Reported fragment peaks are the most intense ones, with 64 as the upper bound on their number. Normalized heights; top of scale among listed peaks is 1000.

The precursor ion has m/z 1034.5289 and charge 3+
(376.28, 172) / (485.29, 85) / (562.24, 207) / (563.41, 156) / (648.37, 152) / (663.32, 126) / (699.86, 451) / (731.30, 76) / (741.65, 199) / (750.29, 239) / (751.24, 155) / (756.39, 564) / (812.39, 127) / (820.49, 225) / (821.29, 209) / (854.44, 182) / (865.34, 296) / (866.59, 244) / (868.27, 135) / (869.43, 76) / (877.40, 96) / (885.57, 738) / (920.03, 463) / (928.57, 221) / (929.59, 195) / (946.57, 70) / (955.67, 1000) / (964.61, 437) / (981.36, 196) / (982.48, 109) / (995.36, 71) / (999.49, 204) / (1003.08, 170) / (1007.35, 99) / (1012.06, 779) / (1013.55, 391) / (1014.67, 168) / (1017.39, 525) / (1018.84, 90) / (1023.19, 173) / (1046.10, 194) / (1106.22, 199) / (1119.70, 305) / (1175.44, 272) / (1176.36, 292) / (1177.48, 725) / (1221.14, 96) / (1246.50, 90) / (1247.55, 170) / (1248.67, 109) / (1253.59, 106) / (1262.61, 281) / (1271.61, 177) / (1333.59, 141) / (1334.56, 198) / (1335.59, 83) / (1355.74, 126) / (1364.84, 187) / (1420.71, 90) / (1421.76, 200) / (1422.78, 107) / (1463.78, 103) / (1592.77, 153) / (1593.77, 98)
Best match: (tmt)-GPLFSHLSSQNIEESAYFDSTWK(tmt)
Conf.: 99%
PTMs: a TMT 6/10/11-plex tag on the N-terminus and a TMT 6/10/11-plex tag on K23
Elemental formula: C136[13C]8H211N31[15N]2O43
Calculated mass: 3100.5548 Da
Precursor error: +3.3 ppm
Intensity explained: 30%
Bond coverage: 15 of 22
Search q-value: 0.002
From protein: Zinc transporter ZIP6 (SLC39A6, Q13433)
Protein's organism: Homo sapiens
Precursor neutral mass: 3100.565 Da
Fragment ions:
(376.28, 172) "y1" / (485.29, 85) "unassigned" / (562.24, 207) "y2" / (563.41, 156) "unassigned" / (648.37, 152) "unassigned" / (663.32, 126) "y3" / (699.86, 451) "b11^2" / (731.30, 76) "b5" / (741.65, 199) "unassigned" / (750.29, 239) "y4" / (751.24, 155) "unassigned" / (756.39, 564) "b12^2" / (812.39, 127) "unassigned" / (820.49, 225) "b13^2" / (821.29, 209) "unassigned" / (854.44, 182) "unassigned" / (865.34, 296) "y5" / (866.59, 244) "unassigned" / (868.27, 135) "b6" / (869.43, 76) "b6 13C" / (877.40, 96) "unassigned" / (885.57, 738) "unassigned" / (920.03, 463) "unassigned" / (928.57, 221) "b15^2" / (929.59, 195) "unassigned" / (946.57, 70) "unassigned" / (955.67, 1000) "unassigned" / (964.61, 437) "unassigned" / (981.36, 196) "b7" / (982.48, 109) "b7 13C" / (995.36, 71) "y6-NH3" / (999.49, 204) "unassigned" / (1003.08, 170) "unassigned" / (1007.35, 99) "unassigned" / (1012.06, 779) "unassigned" / (1013.55, 391) "unassigned" / (1014.67, 168) "unassigned" / (1017.39, 525) "y15^2" / (1018.84, 90) "unassigned" / (1023.19, 173) "unassigned" / (1046.10, 194) "unassigned" / (1106.22, 199) "unassigned" / (1119.70, 305) "unassigned" / (1175.44, 272) "y7" / (1176.36, 292) "b19^2" / (1177.48, 725) "unassigned" / (1221.14, 96) "unassigned" / (1246.50, 90) "y8" / (1247.55, 170) "unassigned" / (1248.67, 109) "unassigned" / (1253.59, 106) "unassigned" / (1262.61, 281) "unassigned" / (1271.61, 177) "unassigned" / (1333.59, 141) "y9" / (1334.56, 198) "unassigned" / (1335.59, 83) "unassigned" / (1355.74, 126) "unassigned" / (1364.84, 187) "unassigned" / (1420.71, 90) "unassigned" / (1421.76, 200) "unassigned" / (1422.78, 107) "unassigned" / (1463.78, 103) "unassigned" / (1592.77, 153) "unassigned" / (1593.77, 98) "unassigned"

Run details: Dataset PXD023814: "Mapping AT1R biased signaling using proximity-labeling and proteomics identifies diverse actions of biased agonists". The specimen is from Homo sapiens. Sample conditions: material: cells (streptavidin-enriched proximity-labeled proteins); genotype: doxycycline-inducible AT1R-APEX overexpression; extract: biotin-streptavidin enrichment; method: TMT multiplexed labeling, Orbitrap. The protein sample was treated with trypsin for digestion. The data were collected using CID fragmentation. The fragment scans are low resolution (about ±0.5 m/z).